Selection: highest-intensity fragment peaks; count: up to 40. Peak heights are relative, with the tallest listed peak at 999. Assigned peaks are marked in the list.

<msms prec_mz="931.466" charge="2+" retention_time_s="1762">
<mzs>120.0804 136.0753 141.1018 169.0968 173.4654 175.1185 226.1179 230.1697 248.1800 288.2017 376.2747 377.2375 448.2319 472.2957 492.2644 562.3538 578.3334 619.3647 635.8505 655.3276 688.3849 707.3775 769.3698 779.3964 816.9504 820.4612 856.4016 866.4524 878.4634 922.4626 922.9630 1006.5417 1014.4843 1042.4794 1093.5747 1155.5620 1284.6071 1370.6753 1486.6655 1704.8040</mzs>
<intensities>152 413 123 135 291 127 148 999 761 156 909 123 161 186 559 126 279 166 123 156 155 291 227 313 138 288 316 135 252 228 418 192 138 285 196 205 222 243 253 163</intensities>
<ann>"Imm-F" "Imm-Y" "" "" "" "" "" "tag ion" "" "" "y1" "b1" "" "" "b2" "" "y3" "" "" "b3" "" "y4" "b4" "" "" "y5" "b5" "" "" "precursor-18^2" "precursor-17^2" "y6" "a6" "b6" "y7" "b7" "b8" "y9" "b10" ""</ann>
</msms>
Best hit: [+229.1629]-FDYNSWIESDK[+229.1629]
Estimated confidence: 0.99
Modifications: a TMT 6/10/11-plex tag on the N-terminus and a TMT 6/10/11-plex tag on K11 | Molecular formula: C80[13C]8H126N16[15N]2O26 | Monoisotopic mass: 1860.9300 Da | Explained intensity: 66% | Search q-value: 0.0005 | Taxon: Chaetomium thermophilum | Order not shown by the fragments: S9-D10

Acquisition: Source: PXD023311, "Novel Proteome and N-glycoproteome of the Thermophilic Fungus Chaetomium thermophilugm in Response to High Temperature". This sample is of Thermochaetoides thermophila origin. Proteins were proteolysed with trypsin. Instrument: Q Exactive Plus (fragmentation by HCD).